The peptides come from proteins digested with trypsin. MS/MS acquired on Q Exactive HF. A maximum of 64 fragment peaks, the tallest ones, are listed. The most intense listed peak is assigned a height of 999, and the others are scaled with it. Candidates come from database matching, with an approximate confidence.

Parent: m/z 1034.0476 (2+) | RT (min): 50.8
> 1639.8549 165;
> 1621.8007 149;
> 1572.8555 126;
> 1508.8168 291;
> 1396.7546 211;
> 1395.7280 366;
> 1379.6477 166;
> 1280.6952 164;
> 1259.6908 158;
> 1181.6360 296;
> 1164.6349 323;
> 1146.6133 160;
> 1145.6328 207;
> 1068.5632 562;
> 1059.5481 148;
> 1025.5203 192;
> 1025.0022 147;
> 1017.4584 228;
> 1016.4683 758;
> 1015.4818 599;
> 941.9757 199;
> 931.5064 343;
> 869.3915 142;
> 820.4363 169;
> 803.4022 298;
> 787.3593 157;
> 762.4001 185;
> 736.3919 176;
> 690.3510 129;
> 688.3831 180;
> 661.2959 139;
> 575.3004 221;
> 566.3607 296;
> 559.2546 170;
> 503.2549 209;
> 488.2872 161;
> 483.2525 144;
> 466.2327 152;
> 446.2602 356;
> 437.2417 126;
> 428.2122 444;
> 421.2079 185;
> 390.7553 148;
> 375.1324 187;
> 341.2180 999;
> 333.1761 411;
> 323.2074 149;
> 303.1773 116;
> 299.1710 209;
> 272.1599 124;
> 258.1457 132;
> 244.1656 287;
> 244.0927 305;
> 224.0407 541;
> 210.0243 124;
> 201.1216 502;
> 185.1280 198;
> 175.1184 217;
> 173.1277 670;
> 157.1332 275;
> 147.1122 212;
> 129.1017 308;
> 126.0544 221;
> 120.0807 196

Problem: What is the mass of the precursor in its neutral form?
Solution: Mass (neutral) 2066.081 Da, computed as (m/z − 1.00728) × 2.

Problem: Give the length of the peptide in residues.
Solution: Peptide length = 18 residues.

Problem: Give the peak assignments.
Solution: y1-H2O+ 129.1017, y1+ 147.1122, a2+ 157.1332, b2+ 185.1280, y2-H2O+ 258.1457, b3+ 299.1710, y3+ 333.1761, int(NEM) 375.1324, b4+ 428.2122, y4+ 446.2602, b5+ 559.2546, y5+ 575.3004, y6+ 688.3831, b12++ 690.3510, b7+ 787.3593, y7+ 803.4022, y14++ 820.4363, b8-NH3+ 869.3915, y8+ 931.5064, y16++ 941.9757, p-NH3++ 1025.5203, y9+ 1068.5632, y10-NH3+ 1164.6349, y10+ 1181.6360, y12+ 1395.7280, y13+ 1508.8168, b14+ 1621.8007, y14+ 1639.8549

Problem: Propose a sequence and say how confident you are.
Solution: ALNEMLDVLHKDIELGEK (99%)

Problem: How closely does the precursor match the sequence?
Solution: Expected m/z 1034.0432; deviation +4.3 ppm.

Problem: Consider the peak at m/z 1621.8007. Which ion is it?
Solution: m/z 1621.8007 corresponds to b14+, i.e. the first 14 residues (ALNEMLDVLHKDIE), charge 1+.